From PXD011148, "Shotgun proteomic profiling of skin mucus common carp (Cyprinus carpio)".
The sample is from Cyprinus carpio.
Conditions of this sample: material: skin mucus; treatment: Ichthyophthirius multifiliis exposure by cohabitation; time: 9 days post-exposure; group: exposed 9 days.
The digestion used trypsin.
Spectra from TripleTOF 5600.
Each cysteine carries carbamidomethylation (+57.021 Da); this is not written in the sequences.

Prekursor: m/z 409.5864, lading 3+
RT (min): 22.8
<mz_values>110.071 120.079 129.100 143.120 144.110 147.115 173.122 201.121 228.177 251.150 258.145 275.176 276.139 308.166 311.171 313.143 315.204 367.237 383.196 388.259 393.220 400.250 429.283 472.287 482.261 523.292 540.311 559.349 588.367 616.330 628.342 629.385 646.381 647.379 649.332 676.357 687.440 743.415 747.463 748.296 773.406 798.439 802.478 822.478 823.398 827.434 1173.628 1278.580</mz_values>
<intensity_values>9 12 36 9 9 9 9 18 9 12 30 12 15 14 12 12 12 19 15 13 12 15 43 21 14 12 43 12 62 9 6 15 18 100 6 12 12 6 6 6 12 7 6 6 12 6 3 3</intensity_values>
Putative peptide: KVSPQVSLLQK
Conf.: 99%
Runners-up: n/a
Formula: C55H99N15O16; Error: -1.7 ppm; Bonds covered: 6 of 10; Neutral mass: 1225.737 Da
Labelled peaks: 147.12 is y1 | 258.15 is y2-NH3 | 275.18 is y2 | 315.20 is b3 | 388.26 is y3 | 523.29 is b5-NH3 | 540.31 is b5 | 588.37 is y5 | 687.44 is y6 | 822.48 is b8-NH3